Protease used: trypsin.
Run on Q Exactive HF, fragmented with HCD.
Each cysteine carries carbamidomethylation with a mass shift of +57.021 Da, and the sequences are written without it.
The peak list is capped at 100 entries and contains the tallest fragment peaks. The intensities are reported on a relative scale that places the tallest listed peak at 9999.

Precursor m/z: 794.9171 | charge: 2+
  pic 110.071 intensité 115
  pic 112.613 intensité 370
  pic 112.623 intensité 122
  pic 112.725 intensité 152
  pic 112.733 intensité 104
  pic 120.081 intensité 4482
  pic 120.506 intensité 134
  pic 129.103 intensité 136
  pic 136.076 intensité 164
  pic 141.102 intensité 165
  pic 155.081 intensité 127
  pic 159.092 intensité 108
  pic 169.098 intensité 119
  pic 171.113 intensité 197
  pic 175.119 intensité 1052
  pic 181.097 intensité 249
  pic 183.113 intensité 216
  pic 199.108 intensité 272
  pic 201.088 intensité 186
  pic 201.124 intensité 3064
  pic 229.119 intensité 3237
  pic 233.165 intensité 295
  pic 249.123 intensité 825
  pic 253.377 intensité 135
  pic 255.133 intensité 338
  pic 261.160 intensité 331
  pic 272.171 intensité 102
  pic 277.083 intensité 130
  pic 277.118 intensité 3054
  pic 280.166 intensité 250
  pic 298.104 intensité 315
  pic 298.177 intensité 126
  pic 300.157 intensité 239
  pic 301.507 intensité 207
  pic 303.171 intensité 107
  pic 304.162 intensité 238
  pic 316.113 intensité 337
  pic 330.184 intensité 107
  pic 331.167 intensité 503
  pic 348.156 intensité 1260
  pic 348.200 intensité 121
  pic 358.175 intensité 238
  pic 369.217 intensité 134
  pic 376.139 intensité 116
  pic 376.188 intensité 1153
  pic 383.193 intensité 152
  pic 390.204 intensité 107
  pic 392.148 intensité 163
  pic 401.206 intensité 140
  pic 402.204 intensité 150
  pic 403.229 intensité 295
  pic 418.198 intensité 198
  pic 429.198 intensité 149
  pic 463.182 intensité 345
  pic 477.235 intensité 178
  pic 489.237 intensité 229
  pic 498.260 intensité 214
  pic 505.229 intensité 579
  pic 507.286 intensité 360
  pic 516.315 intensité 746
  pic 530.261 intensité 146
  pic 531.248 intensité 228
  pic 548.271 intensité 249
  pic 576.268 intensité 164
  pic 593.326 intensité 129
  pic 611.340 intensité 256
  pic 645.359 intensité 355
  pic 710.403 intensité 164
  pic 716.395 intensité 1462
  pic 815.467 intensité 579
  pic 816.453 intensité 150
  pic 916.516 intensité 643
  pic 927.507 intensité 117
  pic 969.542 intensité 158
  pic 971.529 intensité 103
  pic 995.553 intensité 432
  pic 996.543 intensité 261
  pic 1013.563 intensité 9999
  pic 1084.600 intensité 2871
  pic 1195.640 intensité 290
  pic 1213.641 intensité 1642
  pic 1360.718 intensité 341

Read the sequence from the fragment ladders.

With a charge of 2+, the precursor at m/z 794.9171 amounts to 1587.820 Da as a neutral molecule.

We read the y series from the C-terminus, starting from water plus a proton (19.018):
y1 175.119: +156.101 = R
y2 304.162: +129.043 = E
y3 403.229: +99.067 = V
y4 516.315: +113.086 = L/I
y5 645.359: +129.044 = E
y6 716.395: +71.036 = A
y7 815.467: +99.072 = V
y8 916.516: +101.049 = T
y9 1013.563: +97.047 = P
y10 1084.600: +71.037 = A
y11 1213.641: +129.041 = E
y12 1360.718: +147.077 = F
Remainder from the last y ion to MH+: 228.11 = a gap consistent with D + L/I, or E + V, or M + P

b ladder from the N-terminus, baseline proton = 1.007:
b2 229.119: +228.112 = a gap consistent with D + L/I, or E + V, or M + P
b3 376.188: +147.069 = F
b4 505.229: +129.041 = E
b5 576.268: +71.039 = A

These singly charged ions give only part of the sequence: <gap 228.112>FEAPTVAELVER. Each L may be isoleucine.

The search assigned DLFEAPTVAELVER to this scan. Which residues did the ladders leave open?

DL accounts for the 228.112 gap (calc. 228.111).
Its calculated mass is 1587.814 Da, and the precursor gives 1587.820.

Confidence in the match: 99%
Fragment annotation: 1013.56 (y9); 120.08 (imm F); 229.12 (b2); 201.12 (a2); 277.12 (int. FE); 1084.60 (y10); 1213.64 (y11); 716.40 (y6); 348.16 (int. FEA); 376.19 (b3); 175.12 (y1); 249.12 (int. FE-CO); 516.32 (y4); 916.52 (y8); 815.47 (y7); 505.23 (b4); 995.55 (y9-H2O); 507.29 (y9 2+); 645.36 (y5); 1360.72 (y12); 261.16 (int. LF); 403.23 (y3); 233.17 (int. LF-CO); 1195.64 (y11-H2O); 199.11 (int. PT); 996.54 (y9-NH3); 611.34 (int. PTVAEL); 280.17 (int. PTV-H2O); 181.10 (int. PT-H2O); 548.27 (a5); 300.16 (int. VAE); 358.18 (b3-H2O); 304.16 (y2); 498.26 (int. PTVAE); 171.11 (int. VA); 201.09 (int. EA); 477.24 (a4); 141.10 (int. AP-CO); 576.27 (b5); 401.21 (int. TVAE); 298.18 (int. PTV); 169.10 (int. AP); 390.20 (int. LFE)